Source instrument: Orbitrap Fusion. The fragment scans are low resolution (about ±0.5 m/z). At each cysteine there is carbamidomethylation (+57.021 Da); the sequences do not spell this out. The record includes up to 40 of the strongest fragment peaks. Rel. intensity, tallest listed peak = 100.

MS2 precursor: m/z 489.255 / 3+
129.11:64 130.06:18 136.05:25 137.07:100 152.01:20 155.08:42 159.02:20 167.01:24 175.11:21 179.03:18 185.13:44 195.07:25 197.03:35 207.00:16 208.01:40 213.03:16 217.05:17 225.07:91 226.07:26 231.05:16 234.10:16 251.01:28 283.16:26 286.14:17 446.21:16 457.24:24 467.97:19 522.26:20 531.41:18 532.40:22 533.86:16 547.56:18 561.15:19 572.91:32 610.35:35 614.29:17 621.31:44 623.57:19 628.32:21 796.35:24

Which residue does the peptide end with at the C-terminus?
Lysine, symbol K.

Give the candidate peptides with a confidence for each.
SHPPDK(+8)WAQGAGAK(+8), probability 99%

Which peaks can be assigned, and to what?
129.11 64 ?
130.06 18 ?
136.05 25 ?
137.07 100 y1-H2O+
152.01 20 ?
155.08 42 y1+
159.02 20 imm W
167.01 24 ?
175.11 21 ?
179.03 18 ?
185.13 44 ?
195.07 25 ?
197.03 35 a2+
207.00 16 b2-H2O+
208.01 40 ?
213.03 16 ?
217.05 17 ?
225.07 91 b2+
226.07 26 ?
231.05 16 ?
234.10 16 ?
251.01 28 ?
283.16 26 y3+
286.14 17 ?
446.21 16 ?
457.24 24 ?
467.97 19 ?
522.26 20 y6-NH3+
531.41 18 ?
532.40 22 ?
533.86 16 ?
547.56 18 ?
561.15 19 ?
572.91 32 y11++
610.35 35 y7+
614.29 17 ?
621.31 44 ?
623.57 19 ?
628.32 21 ?
796.35 24 y8+

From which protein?
E3 SUMO-protein ligase CBX4 (CBX4, O00257), residues 192 to 205.

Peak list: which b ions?
b2.

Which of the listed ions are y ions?
y1, y3, y7, y8 and y11.

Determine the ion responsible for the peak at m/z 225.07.
That's b2+ at m/z 225.07, in other words the first 2 residues (SH), charge 1+.